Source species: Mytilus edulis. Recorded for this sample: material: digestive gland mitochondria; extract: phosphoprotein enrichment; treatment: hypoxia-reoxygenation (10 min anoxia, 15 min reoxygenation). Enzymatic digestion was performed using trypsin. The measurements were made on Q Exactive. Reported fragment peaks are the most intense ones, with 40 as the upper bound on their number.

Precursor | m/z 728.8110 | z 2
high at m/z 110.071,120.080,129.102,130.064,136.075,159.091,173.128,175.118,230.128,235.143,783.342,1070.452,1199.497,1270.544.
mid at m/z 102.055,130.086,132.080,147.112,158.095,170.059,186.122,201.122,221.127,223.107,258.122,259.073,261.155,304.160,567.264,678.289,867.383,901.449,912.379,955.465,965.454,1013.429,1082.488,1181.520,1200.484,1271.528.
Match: WAEGTESEMFNR (99%)
Molecular formula: C62H89N17O22S
Calculated monoisotopic mass: 1455.6089 Da
Intensity explained: 39%
Cleavages seen: 8 of 11
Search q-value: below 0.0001
Source protein: DNA polymerase subunit gamma-1 (MEDL_34650, A0A8S3SMI3)
Protein's organism: Mytilus edulis
Fragment matches:
ion	m/z
y1 +R	175.118
y4 +MFN	567.264
y6 +SE	783.342
y7 +E	912.379
y8 +T	1013.429
y9 +G	1070.452
y10 +E	1199.497
y11 +A	1270.544
b2 +WA	258.122
a2	230.128
immonium E	102.055
immonium F	120.080
immonium W	159.091